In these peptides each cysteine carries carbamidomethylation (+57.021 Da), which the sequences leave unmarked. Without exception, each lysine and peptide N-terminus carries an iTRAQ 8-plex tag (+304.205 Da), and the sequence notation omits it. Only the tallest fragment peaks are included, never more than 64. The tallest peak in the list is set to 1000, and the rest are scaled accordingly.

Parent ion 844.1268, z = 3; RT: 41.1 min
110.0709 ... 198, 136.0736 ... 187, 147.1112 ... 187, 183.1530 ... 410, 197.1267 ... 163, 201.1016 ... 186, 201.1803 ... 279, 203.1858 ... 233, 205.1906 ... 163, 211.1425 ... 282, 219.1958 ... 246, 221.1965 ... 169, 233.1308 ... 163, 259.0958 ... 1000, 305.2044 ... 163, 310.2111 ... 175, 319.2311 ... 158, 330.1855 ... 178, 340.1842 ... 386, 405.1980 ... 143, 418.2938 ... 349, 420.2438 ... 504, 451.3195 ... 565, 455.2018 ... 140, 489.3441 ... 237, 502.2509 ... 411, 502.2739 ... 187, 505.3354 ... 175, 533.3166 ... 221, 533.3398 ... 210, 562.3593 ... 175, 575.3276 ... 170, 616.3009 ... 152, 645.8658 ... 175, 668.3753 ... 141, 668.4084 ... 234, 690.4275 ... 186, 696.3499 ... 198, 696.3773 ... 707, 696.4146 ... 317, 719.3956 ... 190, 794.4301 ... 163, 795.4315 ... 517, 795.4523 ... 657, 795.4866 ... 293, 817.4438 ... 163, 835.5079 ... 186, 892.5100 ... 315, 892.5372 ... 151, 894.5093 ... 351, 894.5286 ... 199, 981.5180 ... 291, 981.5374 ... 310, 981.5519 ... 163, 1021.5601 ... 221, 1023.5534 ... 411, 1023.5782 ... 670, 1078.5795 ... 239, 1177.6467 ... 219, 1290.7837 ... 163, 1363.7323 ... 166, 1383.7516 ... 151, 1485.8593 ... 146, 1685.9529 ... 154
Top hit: DLYVVEPLEFEGGAQQK
Chance of being right: 99%
Runners-up: none close
Backbone bonds with an ion: 10 of 16
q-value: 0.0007
Organism: Felis catus
Measured neutral mass: 2529.359 Da
Marked peaks:
| m/z | ion |
|---|---|
| 136.0736 | immonium Y |
| 420.2438 | b1 |
| 451.3195 | y1 |
| 502.2739 | y7-H2O++ |
| 505.3354 | a2 |
| 533.3166 | b2 |
| 562.3593 | y2-NH3 |
| 616.3009 | int. PLEFE |
| 696.3773 | b3 |
| 795.4523 | b4 |
| 835.5079 | y5 |
| 892.5100 | y6 |
| 894.5286 | b5 |
| 1021.5601 | y7 |
| 1023.5782 | b6 |

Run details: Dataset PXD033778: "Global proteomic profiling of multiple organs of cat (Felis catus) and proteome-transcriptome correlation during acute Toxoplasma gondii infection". This one is from Felis catus. Experimental condition: time: 7 days post-infection. Proteins were digested with trypsin. MS used: TripleTOF 5600.